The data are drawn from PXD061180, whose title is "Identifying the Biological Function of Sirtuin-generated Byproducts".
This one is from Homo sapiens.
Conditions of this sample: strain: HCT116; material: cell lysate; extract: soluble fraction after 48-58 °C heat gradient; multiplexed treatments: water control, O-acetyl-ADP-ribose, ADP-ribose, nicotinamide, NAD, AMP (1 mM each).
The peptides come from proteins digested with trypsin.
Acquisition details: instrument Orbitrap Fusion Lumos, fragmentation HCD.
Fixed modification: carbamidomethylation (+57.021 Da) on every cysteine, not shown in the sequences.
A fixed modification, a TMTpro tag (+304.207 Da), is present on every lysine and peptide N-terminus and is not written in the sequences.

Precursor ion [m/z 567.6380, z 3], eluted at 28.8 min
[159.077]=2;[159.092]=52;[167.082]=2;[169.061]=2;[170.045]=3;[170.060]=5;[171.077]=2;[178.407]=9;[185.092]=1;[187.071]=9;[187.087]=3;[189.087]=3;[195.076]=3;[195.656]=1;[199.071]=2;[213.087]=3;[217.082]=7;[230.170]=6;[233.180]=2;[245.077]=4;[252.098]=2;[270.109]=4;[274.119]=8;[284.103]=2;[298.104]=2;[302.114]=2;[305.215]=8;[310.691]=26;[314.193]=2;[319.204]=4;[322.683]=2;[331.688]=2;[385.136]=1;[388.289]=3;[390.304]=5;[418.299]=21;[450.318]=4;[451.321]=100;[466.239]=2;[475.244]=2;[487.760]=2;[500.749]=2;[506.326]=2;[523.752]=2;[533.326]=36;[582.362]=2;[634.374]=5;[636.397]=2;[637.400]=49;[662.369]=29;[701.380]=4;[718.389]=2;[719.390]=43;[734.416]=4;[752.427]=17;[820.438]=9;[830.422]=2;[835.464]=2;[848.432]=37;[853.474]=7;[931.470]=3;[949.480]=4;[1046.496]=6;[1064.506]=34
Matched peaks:
m/z 451.321: y1 +K
m/z 637.400: y2 +W
m/z 319.204: y2^2
m/z 752.427: y3 +D
m/z 853.474: y4 +T
m/z 418.299: b1 +I
m/z 533.326: b2 +D
m/z 662.369: b3 +E
m/z 719.390: b4 +G
m/z 848.432: b5 +E
m/z 949.480: b6 +T
m/z 1064.506: b7 +D
m/z 310.691: y2-17^2
m/z 734.416: y3-18
m/z 835.464: y4-18
m/z 701.380: b4-18
m/z 830.422: b5-18
m/z 931.470: b6-18
m/z 1046.496: b7-18
m/z 390.304: a1
m/z 634.374: a3
m/z 820.438: a5
m/z 159.077: internal EG-28
m/z 169.061: internal EG-18
m/z 187.071: internal EG
m/z 189.087: internal TD-28
m/z 199.071: internal TD-18
m/z 217.082: internal TD
m/z 245.077: internal DE
m/z 274.119: internal DW-28
m/z 302.114: internal DW
m/z 159.092: W immonium
m/z 305.215: cleaved tag
Leading candidate: IDEGETDWK, 0.99
PTMs: only the fixed ones
Elemental formula: C63[13C]14H119N13[15N]4O25
Precursor error: +0.4 ppm
Measured neutral mass: 1699.892 Da
Specificity: one end was not made by the enzyme
Order taken from the database: none